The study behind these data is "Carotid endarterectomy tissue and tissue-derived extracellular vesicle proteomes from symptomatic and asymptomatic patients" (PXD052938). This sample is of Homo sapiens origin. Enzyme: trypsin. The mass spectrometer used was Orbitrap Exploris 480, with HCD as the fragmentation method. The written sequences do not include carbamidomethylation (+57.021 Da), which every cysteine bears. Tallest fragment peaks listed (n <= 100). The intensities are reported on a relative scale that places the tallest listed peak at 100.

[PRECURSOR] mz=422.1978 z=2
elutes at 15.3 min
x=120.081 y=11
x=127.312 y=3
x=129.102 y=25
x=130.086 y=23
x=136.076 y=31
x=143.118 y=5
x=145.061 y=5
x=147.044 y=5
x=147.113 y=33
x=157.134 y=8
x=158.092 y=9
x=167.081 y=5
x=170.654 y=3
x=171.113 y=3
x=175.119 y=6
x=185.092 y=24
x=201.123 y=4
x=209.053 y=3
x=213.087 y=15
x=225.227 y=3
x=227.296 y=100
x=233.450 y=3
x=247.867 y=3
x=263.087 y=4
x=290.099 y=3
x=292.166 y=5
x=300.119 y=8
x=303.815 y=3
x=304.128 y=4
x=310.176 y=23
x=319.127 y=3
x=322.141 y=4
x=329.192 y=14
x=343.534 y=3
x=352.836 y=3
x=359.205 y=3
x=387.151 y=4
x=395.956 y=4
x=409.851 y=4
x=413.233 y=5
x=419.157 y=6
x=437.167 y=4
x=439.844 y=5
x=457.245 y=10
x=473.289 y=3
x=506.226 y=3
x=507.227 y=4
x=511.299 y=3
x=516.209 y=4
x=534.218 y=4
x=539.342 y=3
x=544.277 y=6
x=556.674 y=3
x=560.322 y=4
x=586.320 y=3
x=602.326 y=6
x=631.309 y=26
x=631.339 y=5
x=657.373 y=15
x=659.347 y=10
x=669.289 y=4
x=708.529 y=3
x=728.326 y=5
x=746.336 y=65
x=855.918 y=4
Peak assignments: y1 147.113; y2 310.176; y3 457.245; y4 544.277; y5 631.309; y6 746.336; b2 213.087; b3 300.119; b4 387.151; b5 534.218; y1-H2O 129.102; y1-NH3 130.086; y2-H2O 292.166; y6-H2O 728.326; b5-H2O 516.209; a2 185.092; a5 506.226; internal-DSS 290.099; internal-SSF-H2O 304.128; internal-SSF 322.141; internal-DSSF 437.167; imm F 120.081; imm Y 136.076
Interpretation: PDSSFYK, near certain, 99%
Formula: C39H54N8O13; Monoisotopic mass: 842.3810 Da; Bonds covered: 6 of 6; Species: Homo sapiens; Residues the ladder does not order: none